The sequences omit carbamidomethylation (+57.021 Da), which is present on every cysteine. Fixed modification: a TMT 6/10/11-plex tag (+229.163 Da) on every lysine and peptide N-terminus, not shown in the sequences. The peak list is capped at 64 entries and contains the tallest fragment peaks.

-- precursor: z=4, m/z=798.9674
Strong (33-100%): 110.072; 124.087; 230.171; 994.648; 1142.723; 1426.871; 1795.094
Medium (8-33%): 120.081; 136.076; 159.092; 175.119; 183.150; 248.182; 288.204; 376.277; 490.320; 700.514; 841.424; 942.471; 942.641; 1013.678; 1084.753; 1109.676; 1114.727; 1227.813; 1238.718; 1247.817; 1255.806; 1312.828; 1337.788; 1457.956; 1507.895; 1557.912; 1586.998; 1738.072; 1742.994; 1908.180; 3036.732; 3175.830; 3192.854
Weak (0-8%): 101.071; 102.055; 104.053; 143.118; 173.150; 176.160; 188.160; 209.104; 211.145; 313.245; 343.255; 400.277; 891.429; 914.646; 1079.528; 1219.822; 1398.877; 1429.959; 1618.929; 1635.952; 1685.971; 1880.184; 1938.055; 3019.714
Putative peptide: LKLEAELGNMQGLVEDFKNK (confidence 0.99)
Formula: C132[13C]16H246N30[15N]4O40S
Monoisotopic mass: 3191.8399 Da
Intensity explained: 53%
Bonds covered: 17 of 19
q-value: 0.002
Ions assigned: 230.171 -> cleaved tag | 1142.723 -> b6 | 1426.871 -> b9 | 994.648 -> y4 | 3192.854 -> p | 942.641 -> b4 | 1312.828 -> b8 | 1507.895 -> y9 | 1255.806 -> b7 | 120.081 -> immonium F | 1114.727 -> a6 | 376.277 -> y1 | 1238.718 -> y6 | 1013.678 -> b5 | 1337.788 -> y7 | 1227.813 -> a7 | 1109.676 -> y5 | 700.514 -> b2 | 1742.994 -> b12 | 1557.912 -> b10 | 490.320 -> y2 | 101.071 -> immonium Q | 1398.877 -> a9 | 914.646 -> a4 | 343.255 -> b1 | 102.055 -> immonium E | 1618.929 -> y10-NH3 | 1635.952 -> y10 | 1685.971 -> b11 | 104.053 -> immonium M | 1938.055 -> y13

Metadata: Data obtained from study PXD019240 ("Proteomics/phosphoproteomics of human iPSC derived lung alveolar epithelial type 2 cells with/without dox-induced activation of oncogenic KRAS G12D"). Material from Homo sapiens was analysed. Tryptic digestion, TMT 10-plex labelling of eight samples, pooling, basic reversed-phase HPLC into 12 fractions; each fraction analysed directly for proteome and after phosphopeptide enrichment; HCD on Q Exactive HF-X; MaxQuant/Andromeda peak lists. Sample conditions: strain: iPSC line with NKX2-1 GFP and SFTPC tdTomato reporters; material: iPSC-derived alveolar epithelial type 2 cells; genotype: doxycycline-inducible KRAS G12D in AAVS1; extract: whole proteome; tmt mix: doxycycline vs vehicle. Protein cleavage by trypsin. The spectra were recorded on Q Exactive HF-X. Processing: isotope clusters collapsed and converted to charge 1; other peaks left as measured.